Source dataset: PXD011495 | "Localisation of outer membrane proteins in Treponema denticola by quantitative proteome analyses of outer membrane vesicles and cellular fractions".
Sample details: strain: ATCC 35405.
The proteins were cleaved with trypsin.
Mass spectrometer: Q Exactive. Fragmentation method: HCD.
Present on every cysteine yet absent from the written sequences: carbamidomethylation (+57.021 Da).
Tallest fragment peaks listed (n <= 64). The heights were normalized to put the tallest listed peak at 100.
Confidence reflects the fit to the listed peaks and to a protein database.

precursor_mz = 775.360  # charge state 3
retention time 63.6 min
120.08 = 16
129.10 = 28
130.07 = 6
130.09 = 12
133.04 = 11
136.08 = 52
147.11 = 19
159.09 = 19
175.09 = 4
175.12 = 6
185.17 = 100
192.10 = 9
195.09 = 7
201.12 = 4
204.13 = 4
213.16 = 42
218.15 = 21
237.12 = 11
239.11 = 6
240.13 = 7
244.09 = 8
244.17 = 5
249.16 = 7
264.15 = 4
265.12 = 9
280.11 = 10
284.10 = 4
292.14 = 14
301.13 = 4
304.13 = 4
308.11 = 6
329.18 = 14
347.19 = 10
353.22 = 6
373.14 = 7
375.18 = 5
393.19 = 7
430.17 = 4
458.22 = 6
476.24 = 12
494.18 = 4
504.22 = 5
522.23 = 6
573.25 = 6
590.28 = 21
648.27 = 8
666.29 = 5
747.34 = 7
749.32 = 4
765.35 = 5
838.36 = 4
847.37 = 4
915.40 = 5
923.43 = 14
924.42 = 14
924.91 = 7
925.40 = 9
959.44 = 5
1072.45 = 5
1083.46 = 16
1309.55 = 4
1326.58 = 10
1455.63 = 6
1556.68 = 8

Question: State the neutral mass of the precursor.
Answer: Applying (m/z − 1.00728) × 3 yields 2323.058 Da.

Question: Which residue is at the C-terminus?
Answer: That is lysine (K).

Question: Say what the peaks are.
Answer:
- 147.11: y1
- 218.15: y2
- 347.19: y3
- 476.24: y4
- 590.28: y5
- 923.43: y7
- 1083.46: y8
- 1326.58: y11
- 1455.63: y12
- 1556.68: y13
- 847.37: y14^2
- 213.16: b2
- 129.10: y1-H2O
- 130.09: y1-NH3
- 201.12: y2-NH3
- 329.18: y3-H2O
- 458.22: y4-H2O
- 573.25: y5-NH3
- 1309.55: y11-NH3
- 838.36: y14-H2O^2
- 915.40: y16-H2O^2
- 185.17: a2
- 195.09: GH internal
- 237.12: YT-CO internal
- 239.11: HT internal
- 244.09: NE internal
- 265.12: YT internal
- 280.11: CF-CO internal
- 292.14: PGH internal
- 301.13: WN internal
- 308.11: CF internal
- 373.14: NEE internal
- 393.19: TPGH internal
- 430.17: WNE internal
- 522.23: PGHTE internal
- 120.08: immonium F
- 133.04: immonium C(cam)
- 136.08: immonium Y
- 159.09: immonium W

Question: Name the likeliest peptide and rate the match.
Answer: VLYTPGHTEGSVCFWNEEAK
Chance of being right: 99%

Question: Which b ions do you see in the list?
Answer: b2.

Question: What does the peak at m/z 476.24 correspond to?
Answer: The annotation at m/z 476.24 is y4, which stands for the last 4 residues (EEAK), charge 1+.

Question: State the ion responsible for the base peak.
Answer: The annotation at m/z 185.17 is a2, which stands for the first 2 residues (VL), charge 1+, minus CO.